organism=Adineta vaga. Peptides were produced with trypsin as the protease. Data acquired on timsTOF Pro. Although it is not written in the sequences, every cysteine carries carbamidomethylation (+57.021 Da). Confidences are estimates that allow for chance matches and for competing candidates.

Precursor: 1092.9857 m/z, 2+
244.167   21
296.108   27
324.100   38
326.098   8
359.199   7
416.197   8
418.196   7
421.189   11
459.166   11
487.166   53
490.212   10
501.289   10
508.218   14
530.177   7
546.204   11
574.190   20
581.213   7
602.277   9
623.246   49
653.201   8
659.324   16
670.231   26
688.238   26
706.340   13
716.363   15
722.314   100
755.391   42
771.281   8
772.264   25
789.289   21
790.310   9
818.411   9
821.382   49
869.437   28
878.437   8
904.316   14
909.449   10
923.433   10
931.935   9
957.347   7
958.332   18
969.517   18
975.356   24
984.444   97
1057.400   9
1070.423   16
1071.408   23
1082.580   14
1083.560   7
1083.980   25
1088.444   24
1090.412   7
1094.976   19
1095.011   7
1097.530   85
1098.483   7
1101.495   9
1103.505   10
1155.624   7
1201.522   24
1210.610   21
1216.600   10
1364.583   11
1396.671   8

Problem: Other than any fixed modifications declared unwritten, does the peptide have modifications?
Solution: None.

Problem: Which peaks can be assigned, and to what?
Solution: {"296.108": "a2", "324.100": "b2", "421.189": "y3", "459.166": "a3", "487.166": "b3", "490.212": "y4-H2O", "508.218": "y4", "546.204": "a4", "574.190": "b4", "623.246": "y5", "670.231": "b5-H2O", "688.238": "b5", "722.314": "y6", "771.281": "b6-H2O", "772.264": "b6-NH3", "789.289": "b6", "821.382": "y7", "904.316": "b7", "957.347": "b8-H2O", "958.332": "b8-NH3", "975.356": "b8", "984.444": "y8", "1070.423": "b9-H2O", "1071.408": "b9-NH3", "1083.980": "parent-H2O^2", "1088.444": "b9", "1097.530": "y9", "1201.522": "b10", "1210.610": "y10", "1364.583": "b11", "1396.671": "y12"}

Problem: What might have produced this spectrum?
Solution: CYYSNTDAIIYVVDSMDR
Probability: 0.99

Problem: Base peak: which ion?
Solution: The peak at m/z 722.314 comes from y6, that is, the last 6 residues (VDSMDR), charge 1+.

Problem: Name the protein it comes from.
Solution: ADP-ribosylation factor-like protein 1 (EDS130_LOCUS17906, A0A814LAR0, Adineta ricciae), residues 79 to 96; it is shared, with other genes numbering 4.

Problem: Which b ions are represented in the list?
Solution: b2, b3, b4, b5, b6, b7, b8, b9, b10 and b11.